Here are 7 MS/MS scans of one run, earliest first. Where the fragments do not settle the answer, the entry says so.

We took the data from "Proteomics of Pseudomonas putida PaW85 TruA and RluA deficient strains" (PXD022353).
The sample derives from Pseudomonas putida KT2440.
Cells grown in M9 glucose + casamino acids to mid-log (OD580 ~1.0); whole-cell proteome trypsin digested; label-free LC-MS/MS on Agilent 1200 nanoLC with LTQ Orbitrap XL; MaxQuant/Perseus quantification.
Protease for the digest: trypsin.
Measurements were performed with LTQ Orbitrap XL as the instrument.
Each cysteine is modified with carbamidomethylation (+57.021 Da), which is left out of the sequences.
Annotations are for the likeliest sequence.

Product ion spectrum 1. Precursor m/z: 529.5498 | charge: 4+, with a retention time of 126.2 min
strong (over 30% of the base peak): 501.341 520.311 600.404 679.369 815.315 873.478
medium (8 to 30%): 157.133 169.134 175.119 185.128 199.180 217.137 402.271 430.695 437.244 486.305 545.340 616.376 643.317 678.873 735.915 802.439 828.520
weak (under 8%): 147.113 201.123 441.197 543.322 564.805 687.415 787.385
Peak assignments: {"y1": 175.12, "y4": 545.34, "y5": 616.38, "y6": 687.42, "y7": 802.44, "y8": 873.48, "y8 2+": 437.24}
Putative peptide: EKGRPVYQVAIADAAEIKR as its M+1 isotope [fairly high, 90%]

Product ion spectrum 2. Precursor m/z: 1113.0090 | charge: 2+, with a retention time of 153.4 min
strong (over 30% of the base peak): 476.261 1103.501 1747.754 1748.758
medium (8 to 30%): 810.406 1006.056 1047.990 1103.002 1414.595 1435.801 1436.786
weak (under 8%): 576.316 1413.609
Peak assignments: {"y4": 476.26, "y12": 1413.61, "b7": 810.41, "b15": 1747.75, "prec-H2O 2+": 1103.00, "prec-NH3 2+": 1103.50, "b15 iso1": 1748.76}
Putative peptide: ERIAQPDCANGCLFDGFPR as its M+2 isotope [low, 60%]; other [low, 40%]

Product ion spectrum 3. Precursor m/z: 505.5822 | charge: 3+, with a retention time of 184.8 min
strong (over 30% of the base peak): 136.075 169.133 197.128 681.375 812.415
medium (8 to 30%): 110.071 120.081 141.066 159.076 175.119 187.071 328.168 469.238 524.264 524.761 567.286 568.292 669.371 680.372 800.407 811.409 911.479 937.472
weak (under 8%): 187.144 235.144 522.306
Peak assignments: {"y1": 175.12, "y4": 522.31, "y5": 669.37, "y6": 800.41, "y7": 937.47, "y7 2+": 469.24, "b2": 187.07, "y8-NH3 2+": 524.76, "a2": 159.08, "immonium H": 110.07, "immonium F": 120.08, "immonium Y": 136.08}
Putative peptide: ADYVQHMFAYLR as its M+1 isotope [high, 99%]

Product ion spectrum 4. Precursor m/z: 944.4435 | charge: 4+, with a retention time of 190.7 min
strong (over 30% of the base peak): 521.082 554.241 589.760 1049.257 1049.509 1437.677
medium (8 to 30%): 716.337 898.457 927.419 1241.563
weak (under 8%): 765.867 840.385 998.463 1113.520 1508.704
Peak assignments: {"y7": 840.39, "y8": 927.42, "y9": 998.46, "y11": 1241.56, "y13": 1437.68, "y14": 1508.70, "b9 2+": 554.24, "b10 2+": 589.76, "b13-H2O 2+": 716.34, "b14-H2O 2+": 765.87}
Putative peptide: HRN[Deamidated]GYSIYDAIGTVTSGGDEAVAPVGWASPDTHDQK as its M+2 isotope [low, 60%]; other [low, 40%]

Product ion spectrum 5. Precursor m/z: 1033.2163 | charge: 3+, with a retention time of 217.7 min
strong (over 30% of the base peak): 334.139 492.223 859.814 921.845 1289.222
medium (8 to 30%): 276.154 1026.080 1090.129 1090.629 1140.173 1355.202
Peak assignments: {"y2": 276.15, "y19 2+": 1026.08, "y20 2+": 1090.13, "y24 2+": 1289.22, "y25 3+": 921.85, "b3": 334.14, "y20 2+ iso1": 1090.63}
Putative peptide: FADWPSDVKGNNDLLLLSRPDVIAAIEK as its M+1 isotope [low, 60%]; other [low, 40%]

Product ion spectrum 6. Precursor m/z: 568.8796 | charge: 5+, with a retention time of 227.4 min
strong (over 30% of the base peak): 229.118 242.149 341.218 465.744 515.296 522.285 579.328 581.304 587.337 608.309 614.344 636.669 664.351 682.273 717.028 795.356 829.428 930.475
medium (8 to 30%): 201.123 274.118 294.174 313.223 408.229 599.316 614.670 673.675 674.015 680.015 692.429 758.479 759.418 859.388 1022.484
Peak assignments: {"y4": 587.34, "y4 2+": 294.17, "y6 2+": 408.23, "y7": 930.48, "y7 2+": 465.74, "y8 2+": 522.29, "y10 2+": 614.34, "y17 3+": 636.67}
Putative peptide: EMLDWQENGGHLAMAILDLDHFKR as its M+1 isotope [medium, 80%]; other [very low, 20%]

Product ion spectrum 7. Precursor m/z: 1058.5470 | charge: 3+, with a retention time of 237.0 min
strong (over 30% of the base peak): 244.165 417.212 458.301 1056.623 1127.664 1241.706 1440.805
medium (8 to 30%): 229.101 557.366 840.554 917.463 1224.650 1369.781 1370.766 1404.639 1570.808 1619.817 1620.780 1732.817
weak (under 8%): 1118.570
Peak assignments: {"y2": 244.17, "y4": 458.30, "y5": 557.37, "y8": 840.55, "y10": 1056.62, "y11": 1127.66, "y13": 1370.77, "b9": 917.46, "b14": 1404.64, "b17": 1732.82}
Putative peptide: AKFMGPEGVGN[Deamidated]DSISQIAKDASEGLLVTLPK [medium, 75%]; other [very low, 25%]